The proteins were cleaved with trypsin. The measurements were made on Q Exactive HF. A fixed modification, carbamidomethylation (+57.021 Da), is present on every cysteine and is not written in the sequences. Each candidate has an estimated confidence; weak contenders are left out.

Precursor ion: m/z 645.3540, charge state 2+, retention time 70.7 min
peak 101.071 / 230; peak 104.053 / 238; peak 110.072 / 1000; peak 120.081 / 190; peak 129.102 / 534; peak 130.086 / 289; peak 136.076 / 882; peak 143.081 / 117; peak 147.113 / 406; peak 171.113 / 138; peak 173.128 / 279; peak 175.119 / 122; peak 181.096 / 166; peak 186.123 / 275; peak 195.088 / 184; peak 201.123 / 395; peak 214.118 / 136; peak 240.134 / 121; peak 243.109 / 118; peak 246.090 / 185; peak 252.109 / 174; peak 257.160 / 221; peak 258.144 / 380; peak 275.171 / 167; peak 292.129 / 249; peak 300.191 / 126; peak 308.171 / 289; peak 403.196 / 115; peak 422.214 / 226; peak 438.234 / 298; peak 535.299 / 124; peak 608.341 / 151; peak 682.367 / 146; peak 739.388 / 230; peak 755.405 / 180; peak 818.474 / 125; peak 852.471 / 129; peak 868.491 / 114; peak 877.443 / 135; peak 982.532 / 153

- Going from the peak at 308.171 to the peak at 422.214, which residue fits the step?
  Gap: 114.043 | Match: asparagine (N) | Residue mass: 114.043

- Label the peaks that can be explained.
  - 147.11: y1 +K
- 275.17: y2 +Q
- 438.23: y3 +Y
- 608.34: y5 +GI
- 755.41: y6 +F
- 868.49: y7 +L
- 982.53: y8 +N
- 171.11: b2 +LG
- 308.17: b3 +H
- 422.21: b4 +N
- 535.30: b5 +L
- 682.37: b6 +F
- 739.39: b7 +G
- 852.47: b8 +I
- 129.10: y1-H2O
- 130.09: y1-NH3
- 257.16: y2-H2O
- 258.14: y2-NH3
- 195.09: internal GH
- 252.11: internal HN
- 292.13: internal YQ
- 101.07: imm Q
- 110.07: imm H
- 120.08: imm F
- 136.08: imm Y

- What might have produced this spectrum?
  {"LGHNLFGIYQK": 0.99}

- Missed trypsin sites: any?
  Missed cleavages: none.